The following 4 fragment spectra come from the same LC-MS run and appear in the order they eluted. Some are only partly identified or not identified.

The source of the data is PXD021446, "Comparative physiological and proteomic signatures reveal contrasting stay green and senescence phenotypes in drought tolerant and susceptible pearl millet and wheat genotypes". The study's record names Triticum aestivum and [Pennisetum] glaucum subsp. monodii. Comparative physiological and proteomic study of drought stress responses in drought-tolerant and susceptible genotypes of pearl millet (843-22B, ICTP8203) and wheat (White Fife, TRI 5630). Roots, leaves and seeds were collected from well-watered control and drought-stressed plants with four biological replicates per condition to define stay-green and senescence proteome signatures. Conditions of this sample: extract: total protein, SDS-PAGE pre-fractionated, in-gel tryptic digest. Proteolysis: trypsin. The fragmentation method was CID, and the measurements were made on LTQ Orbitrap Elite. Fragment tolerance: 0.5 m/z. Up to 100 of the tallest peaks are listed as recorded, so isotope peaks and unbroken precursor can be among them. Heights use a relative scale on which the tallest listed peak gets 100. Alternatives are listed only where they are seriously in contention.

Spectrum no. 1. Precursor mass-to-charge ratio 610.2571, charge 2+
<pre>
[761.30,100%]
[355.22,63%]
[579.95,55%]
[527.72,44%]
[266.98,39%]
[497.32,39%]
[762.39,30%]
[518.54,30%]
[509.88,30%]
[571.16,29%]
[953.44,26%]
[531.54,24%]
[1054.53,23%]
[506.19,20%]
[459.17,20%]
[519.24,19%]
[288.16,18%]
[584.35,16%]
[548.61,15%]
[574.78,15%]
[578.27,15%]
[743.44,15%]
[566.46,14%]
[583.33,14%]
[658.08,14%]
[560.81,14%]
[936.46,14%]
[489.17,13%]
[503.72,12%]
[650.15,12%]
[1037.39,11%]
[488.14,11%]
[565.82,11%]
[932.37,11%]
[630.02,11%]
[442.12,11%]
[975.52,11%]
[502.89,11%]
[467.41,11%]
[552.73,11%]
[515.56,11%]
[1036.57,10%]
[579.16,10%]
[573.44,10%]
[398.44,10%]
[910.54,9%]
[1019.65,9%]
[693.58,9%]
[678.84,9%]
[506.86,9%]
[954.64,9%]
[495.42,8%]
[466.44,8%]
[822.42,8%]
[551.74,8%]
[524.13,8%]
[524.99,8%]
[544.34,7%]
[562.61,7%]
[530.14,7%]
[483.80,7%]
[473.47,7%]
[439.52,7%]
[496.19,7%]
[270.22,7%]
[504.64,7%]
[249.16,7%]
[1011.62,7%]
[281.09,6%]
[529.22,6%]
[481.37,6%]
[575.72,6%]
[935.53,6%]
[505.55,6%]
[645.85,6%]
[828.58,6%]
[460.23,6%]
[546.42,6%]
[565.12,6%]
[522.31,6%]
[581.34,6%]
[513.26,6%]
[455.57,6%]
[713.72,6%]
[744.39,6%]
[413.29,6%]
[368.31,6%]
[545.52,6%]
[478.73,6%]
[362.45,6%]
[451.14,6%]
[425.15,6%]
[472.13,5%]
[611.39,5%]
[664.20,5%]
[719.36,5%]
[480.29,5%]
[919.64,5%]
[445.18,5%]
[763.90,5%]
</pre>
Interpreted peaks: 249.16 = y2-H2O+ | 266.98 = y2+ | 288.16 = b3+ | 398.44 = y3+ | 442.12 = b4-NH3+ | 459.17 = b4+ | 460.23 = b4+ iso1 | 527.72 = b9++ | 552.73 = y9++ | 664.20 = y5+ | 761.30 = y6+ | 762.39 = y6+ iso1 | 822.42 = b7+ | 932.37 = y7+ | 935.53 = b8-H2O+ | 936.46 = b8-NH3+ | 953.44 = b8+ | 954.64 = b8+ iso1 | 1036.57 = b9-H2O+ | 1037.39 = b9-NH3+ | 1054.53 = b9+
First choice: DGDK(+43.01)PHEMTF
Confidence: 90%

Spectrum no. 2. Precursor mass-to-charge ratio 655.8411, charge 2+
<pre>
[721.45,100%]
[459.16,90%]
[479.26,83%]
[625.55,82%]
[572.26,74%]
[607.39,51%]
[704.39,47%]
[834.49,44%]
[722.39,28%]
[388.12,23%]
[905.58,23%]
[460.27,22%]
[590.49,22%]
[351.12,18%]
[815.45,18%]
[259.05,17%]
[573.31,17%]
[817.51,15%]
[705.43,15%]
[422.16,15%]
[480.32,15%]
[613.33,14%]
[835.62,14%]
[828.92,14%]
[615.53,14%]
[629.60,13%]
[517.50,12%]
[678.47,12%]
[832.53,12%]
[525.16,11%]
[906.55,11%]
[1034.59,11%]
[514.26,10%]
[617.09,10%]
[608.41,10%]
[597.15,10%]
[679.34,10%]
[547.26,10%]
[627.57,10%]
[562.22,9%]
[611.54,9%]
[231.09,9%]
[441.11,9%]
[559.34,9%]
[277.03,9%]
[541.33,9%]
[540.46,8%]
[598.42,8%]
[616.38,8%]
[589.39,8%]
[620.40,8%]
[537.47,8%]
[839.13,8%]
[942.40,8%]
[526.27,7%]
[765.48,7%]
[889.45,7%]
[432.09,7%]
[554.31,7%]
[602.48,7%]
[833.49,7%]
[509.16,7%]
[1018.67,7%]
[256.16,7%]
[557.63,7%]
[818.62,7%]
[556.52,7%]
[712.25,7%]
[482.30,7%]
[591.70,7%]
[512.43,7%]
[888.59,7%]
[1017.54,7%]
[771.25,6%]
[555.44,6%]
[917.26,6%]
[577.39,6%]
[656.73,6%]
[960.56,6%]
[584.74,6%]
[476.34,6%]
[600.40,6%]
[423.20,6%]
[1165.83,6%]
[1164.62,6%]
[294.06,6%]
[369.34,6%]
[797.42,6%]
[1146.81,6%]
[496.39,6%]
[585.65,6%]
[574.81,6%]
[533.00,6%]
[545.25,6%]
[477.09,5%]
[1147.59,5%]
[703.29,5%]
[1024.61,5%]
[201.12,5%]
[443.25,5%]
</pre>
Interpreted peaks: 259.05 = b2-H2O+ | 277.03 = b2+ | 294.06 = y2+ | 351.12 = y3+ | 388.12 = b3-H2O+ | 422.16 = y4+ | 459.16 = b4-H2O+ | 460.27 = b4-H2O+ iso1 | 479.26 = y5+ | 480.32 = y5+ iso1 | 562.22 = a5+ | 572.26 = b5-H2O+ | 573.31 = b5-H2O+ iso1 | 590.49 = b5+ | 704.39 = y7-NH3+ | 705.43 = y7-NH3+ iso1 | 721.45 = y7+ | 722.39 = y7+ iso1 | 815.45 = b7-NH3+ | 817.51 = y8-NH3+ | 818.62 = y8-NH3+ iso1 | 832.53 = b7+ | 833.49 = b7+ iso1 | 834.49 = y8+ | 835.62 = y8+ iso1 | 888.59 = y9-NH3+ | 889.45 = b8+ | 905.58 = y9+ | 906.55 = y9+ iso1 | 942.40 = b9-H2O+ | 960.56 = b9+ | 1034.59 = y10+
First choice: EFEALAK(+43.01)GAGFK
Confidence: 30%

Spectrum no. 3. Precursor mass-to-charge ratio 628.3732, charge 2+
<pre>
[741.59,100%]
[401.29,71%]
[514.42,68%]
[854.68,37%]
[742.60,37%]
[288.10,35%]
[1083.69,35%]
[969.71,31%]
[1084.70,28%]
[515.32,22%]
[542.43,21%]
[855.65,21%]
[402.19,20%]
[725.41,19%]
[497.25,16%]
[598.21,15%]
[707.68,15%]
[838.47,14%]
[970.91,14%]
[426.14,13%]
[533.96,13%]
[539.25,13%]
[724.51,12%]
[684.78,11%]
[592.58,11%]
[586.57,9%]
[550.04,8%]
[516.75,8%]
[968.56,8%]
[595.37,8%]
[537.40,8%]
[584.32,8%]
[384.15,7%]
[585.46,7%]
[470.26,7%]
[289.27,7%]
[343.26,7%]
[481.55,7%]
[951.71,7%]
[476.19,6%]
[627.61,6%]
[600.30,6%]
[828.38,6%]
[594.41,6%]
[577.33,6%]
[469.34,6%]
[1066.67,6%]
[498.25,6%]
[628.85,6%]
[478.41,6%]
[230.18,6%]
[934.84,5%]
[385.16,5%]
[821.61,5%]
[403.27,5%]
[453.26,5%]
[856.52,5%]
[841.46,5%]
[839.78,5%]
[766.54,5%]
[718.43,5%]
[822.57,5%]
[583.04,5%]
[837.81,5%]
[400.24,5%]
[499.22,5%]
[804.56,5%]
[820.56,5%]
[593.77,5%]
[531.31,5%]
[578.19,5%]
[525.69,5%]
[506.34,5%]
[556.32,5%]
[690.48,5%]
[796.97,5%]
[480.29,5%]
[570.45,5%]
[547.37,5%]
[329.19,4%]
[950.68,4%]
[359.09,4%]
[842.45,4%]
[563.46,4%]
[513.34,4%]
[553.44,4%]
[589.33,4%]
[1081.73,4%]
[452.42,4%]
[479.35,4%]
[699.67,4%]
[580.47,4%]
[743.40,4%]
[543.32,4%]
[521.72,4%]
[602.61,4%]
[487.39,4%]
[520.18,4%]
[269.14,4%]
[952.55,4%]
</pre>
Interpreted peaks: 269.14 = b2-H2O+ | 288.10 = y2+ | 401.29 = y3+ | 402.19 = y3+ iso1 | 497.25 = b4-NH3+ | 498.25 = b4-NH3+ iso1 | 514.42 = y4+ or b4+ | 595.37 = b5-H2O+ | 724.51 = b6-H2O+ or y6-H2O+ | 725.41 = b6-NH3+ | 838.47 = b7-NH3+ | 950.68 = b8-H2O+ | 968.56 = b8+ | 969.71 = y8+ | 1081.73 = b9+
First choice: DK(+43.01)VQVELLLR
Confidence: 65%
Also possible: (+43.01)-DKVQVELLLR 20%

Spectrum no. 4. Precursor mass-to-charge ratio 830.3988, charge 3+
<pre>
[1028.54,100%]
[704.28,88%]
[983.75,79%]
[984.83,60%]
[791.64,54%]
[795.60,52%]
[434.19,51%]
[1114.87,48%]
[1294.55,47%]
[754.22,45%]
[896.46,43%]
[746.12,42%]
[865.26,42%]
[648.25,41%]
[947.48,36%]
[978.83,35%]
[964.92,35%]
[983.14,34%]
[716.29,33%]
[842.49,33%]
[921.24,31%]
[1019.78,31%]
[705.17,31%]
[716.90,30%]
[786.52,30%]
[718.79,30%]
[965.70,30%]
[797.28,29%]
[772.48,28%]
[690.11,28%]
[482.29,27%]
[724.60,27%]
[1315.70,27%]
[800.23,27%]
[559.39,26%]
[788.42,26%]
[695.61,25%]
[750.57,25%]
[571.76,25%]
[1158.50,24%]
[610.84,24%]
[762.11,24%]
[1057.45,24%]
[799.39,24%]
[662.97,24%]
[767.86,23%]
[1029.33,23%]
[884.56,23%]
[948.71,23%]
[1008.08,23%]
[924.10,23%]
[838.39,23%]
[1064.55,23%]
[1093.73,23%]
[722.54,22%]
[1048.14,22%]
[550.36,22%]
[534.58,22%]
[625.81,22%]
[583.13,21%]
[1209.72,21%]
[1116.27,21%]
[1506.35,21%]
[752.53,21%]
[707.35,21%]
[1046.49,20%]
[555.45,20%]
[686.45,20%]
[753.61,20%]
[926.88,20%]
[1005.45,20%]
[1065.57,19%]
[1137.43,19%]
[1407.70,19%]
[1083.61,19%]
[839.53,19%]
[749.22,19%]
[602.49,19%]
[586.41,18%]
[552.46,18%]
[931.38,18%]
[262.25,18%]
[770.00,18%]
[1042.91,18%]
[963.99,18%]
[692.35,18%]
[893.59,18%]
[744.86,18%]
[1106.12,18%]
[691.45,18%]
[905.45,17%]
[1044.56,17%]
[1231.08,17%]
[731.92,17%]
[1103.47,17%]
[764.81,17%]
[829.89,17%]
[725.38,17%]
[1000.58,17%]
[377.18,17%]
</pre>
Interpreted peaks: 262.25 = y2+ | 377.18 = y3+ | 434.19 = y4+ | 602.49 = b5+ | 648.25 = b11++ | 704.28 = b12++ | 754.22 = b13++ | 795.60 = y7+ | 797.28 = b14++ | 896.46 = y8+ | 905.45 = b16++ | 921.24 = b8+ | 978.83 = b17++ | 983.14 = y9+ | 1028.54 = b18++ | 1064.55 = y10-H2O+ | 1065.57 = y10-H2O+ iso1 | 1103.47 = y20++ | 1114.87 = b20++ | 1294.55 = b11+ | 1407.70 = b12+
First choice: LK(+43.01)GIM(+15.99)GYVEEDLVSTDFVGDSR
Confidence: 40%
Also possible: (+43.01)-LKGIM(+15.99)GYVEEDLVSTDFVGDSR 40%